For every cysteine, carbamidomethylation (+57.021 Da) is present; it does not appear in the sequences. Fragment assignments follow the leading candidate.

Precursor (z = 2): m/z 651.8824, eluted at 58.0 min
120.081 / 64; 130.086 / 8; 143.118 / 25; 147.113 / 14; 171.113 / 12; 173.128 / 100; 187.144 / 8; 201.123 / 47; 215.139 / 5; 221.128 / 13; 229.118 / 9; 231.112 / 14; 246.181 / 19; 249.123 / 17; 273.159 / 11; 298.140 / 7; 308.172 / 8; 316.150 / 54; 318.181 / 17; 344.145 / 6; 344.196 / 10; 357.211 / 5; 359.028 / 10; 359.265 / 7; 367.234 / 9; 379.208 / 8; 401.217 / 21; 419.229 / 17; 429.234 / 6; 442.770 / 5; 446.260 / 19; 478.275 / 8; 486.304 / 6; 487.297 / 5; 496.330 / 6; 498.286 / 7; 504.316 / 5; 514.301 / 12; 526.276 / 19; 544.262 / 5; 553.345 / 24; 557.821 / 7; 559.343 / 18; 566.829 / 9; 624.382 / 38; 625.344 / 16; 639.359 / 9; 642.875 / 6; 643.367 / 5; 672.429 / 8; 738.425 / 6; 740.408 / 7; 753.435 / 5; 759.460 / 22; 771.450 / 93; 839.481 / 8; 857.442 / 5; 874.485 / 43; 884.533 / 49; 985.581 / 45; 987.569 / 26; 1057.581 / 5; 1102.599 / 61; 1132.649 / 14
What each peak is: 147.113 = y1 +K, 246.181 = y2 +V, 359.265 = y3 +L, 553.345 = y5 +GH, 624.382 = y6 +A, 771.450 = y7 +F, 884.533 = y8 +L, 442.770 = y8(2+), 985.581 = y9 +T, 1132.649 = y10 +F, 566.829 = y10(2+), 171.113 = b2 +GL, 318.181 = b3 +F, 419.229 = b4 +T, 1057.581 = b10, 130.086 = y1-NH3, 557.821 = y10-H2O(2+), 401.217 = b4-H2O, 514.301 = b5-H2O, 143.118 = a2, 642.875 = parent-H2O(2+), 643.367 = parent-NH3(2+), 187.144 = internal TL-CO, 215.139 = internal TL, 221.128 = internal FT-CO, 231.112 = internal FT-H2O, 249.123 = internal FT, 308.172 = internal GHL, 379.208 = internal AGHL, 120.081 = Imm-F
Putative peptide: GLFTLFAGHLVK (99%)
Mods: none; Molecular formula: C64H99N15O14; Error: +0.5 ppm; Cleavages seen: 9 of 11; From protein: HEAT repeat-containing protein 1 (HEATR1, Q9H583); Location: 1949-1960; Species: Homo sapiens; Observed mass: 1301.750 Da; Order taken from the database: G1-L2, G8-H9

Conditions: The sample was obtained from Homo sapiens. For digestion, trypsin was used. Acquired with HCD fragmentation.